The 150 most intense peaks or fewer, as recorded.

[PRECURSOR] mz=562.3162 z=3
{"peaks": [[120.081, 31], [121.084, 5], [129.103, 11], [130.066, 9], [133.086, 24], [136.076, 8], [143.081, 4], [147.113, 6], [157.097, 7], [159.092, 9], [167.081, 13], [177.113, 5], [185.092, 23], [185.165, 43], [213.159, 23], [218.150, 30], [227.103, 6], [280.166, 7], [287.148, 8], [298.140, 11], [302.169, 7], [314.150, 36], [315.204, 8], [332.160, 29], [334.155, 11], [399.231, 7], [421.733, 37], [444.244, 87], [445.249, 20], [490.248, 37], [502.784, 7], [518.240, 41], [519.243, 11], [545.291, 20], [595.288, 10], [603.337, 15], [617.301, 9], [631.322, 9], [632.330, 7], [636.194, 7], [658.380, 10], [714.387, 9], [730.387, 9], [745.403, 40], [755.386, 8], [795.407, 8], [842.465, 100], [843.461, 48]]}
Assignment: VLPSFWIPSLTPEAK
Probability: 99%
Modifications: none
Formula: C82H125N17O21
Explained intensity: 80%
Backbone bonds with an ion: 9 of 14
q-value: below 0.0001
Neutral mass: 1683.927 Da
Residues the ladder does not order: V1-L2, P3-W6, P12-E13
Fragment matches: y8 842.465, y4 444.244, y8+i 843.461, a2 185.165, internal-PSFW 518.240, y7 745.403, y8^2 421.733, internal-PSF-18 314.150, imm. F 120.081, y2 218.150, internal-PSF 332.160, internal-PS 185.092, b2 213.159, y5 545.291, y4+i 445.249, internal-PS-18 167.081, y1-18 129.103, internal-PSFW+i 519.243, internal-PEA 298.140, internal-FW 334.155, y6 658.380, imm. W 159.092, internal-PSFWI 631.322, b6 730.387, internal-PSFWI+i 632.330, internal-SLT 302.169, internal-PS-28 157.097, internal-PE 227.103, y1 147.113, imm. F+i 121.084

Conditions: Sample: Homo sapiens. Sample conditions: strain: HEK293T; material: cells; treatment: paclitaxel (mitotic arrest); time: mitosis; medium: DMEM with 10% fetal bovine serum; extract: anti-FLAG immunoprecipitation, in-gel digest. Enzymatic digestion was performed using trypsin. MS/MS on Q Exactive HF, fragmentation by HCD.